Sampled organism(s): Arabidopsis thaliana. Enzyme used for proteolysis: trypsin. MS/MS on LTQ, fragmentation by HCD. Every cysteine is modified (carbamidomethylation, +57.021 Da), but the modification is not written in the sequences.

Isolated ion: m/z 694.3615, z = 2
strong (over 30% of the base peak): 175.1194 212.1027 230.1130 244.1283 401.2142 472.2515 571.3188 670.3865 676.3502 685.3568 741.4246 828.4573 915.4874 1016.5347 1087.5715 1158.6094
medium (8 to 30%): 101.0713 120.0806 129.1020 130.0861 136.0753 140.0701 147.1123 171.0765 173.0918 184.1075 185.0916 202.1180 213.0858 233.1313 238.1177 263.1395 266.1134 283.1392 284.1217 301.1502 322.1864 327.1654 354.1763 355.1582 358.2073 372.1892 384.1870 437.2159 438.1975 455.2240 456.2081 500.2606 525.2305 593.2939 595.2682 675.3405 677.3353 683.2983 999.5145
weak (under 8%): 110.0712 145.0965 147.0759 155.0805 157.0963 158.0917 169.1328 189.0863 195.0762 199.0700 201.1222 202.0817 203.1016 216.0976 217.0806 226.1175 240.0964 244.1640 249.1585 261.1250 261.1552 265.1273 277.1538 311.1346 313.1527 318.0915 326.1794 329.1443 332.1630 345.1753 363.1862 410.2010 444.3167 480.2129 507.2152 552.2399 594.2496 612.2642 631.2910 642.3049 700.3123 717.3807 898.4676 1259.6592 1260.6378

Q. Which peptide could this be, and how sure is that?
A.
1. QTAATSSAVVAPER, 0.99

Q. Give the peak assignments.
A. y1 (175.1194), y3 (401.2142), y4 (472.2515), y5 (571.3188), y6 (670.3865), y7 (741.4246), y8 (828.4573), y9 (915.4874), y10 (1016.5347), y11 (1087.5715), y12 (1158.6094), y13 (1259.6592), b2 (230.1130), b3 (301.1502), b4 (372.1892), y1-NH3 (158.0917), y3-NH3 (384.1870), y10-NH3 (999.5145), y10-NH3++ (500.2606), b2-H2O (212.1027), b2-NH3 (213.0858), b3-H2O (283.1392), b3-NH3 (284.1217), b4-H2O (354.1763), b4-NH3 (355.1582), b5-H2O (455.2240), b5-NH3 (456.2081), b10-H2O (898.4676), a1 (101.0713), a2 (202.1180), p-H2O++ (685.3568), int. TA-CO (145.0965), int. TA-H2O (155.0805), int. TS-H2O (171.0765), int. TA (173.0918), int. TS (189.0863), int. TAA-H2O (226.1175), int. TAA (244.1283), int. TAAT (345.1753)

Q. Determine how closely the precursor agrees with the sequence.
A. Computed m/z 694.3624, giving -1.3 ppm error.

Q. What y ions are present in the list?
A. y1, y3, y4, y5, y6, y7, y8, y9, y10, y11, y12 and y13.

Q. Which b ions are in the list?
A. b2, b3 and b4.